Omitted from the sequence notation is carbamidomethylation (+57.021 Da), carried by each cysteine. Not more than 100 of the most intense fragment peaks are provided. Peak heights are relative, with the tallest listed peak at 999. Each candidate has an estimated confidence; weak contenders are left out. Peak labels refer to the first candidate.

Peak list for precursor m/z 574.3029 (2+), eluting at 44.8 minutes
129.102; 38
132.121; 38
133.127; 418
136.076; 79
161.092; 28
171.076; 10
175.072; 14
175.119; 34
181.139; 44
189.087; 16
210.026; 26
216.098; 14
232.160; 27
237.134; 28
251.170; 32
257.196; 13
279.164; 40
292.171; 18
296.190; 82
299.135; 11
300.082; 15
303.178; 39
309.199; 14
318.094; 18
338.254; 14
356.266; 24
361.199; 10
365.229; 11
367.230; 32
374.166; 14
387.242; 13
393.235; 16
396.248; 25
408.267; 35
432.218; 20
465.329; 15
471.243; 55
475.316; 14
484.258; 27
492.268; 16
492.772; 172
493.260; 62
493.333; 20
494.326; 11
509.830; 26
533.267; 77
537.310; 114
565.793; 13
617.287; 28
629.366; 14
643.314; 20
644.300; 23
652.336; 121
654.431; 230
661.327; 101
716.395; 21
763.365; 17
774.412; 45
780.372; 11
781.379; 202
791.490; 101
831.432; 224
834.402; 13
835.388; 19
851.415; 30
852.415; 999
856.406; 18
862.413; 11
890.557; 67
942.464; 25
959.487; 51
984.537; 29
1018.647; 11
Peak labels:
136.076 → immonium Y
181.139 → y1
279.164 → b2-NH3
292.171 → y2-NH3
296.190 → b2
309.199 → y2
367.230 → b3
408.267 → y3
484.258 → y8-NH3 2+
492.772 → y8 2+
537.310 → y4
565.793 → precursor-NH3 2+
652.336 → y5
763.365 → y6-H2O
781.379 → y6
834.402 → y7-H2O
835.388 → y7-NH3
852.415 → y7
984.537 → y8
Proposed sequence: YK(+4)AEDEVQR(+6)
Posterior probability: 99%
PTMs: a SILAC label on K2 and a heavy SILAC label on R9 | Chemical formula: C42[13C]6H72[2H]4N14O18 | Theoretical neutral mass: 1146.5914 Da | Error: -0.2 ppm | Matched intensity: 47%

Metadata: This sample is of Homo sapiens origin. The sample: strain: HEK293T; material: cells; extract: FLAG pull-down of PP7-tagged RNA. Cleaved with trypsin. Acquired on Orbitrap Fusion with HCD.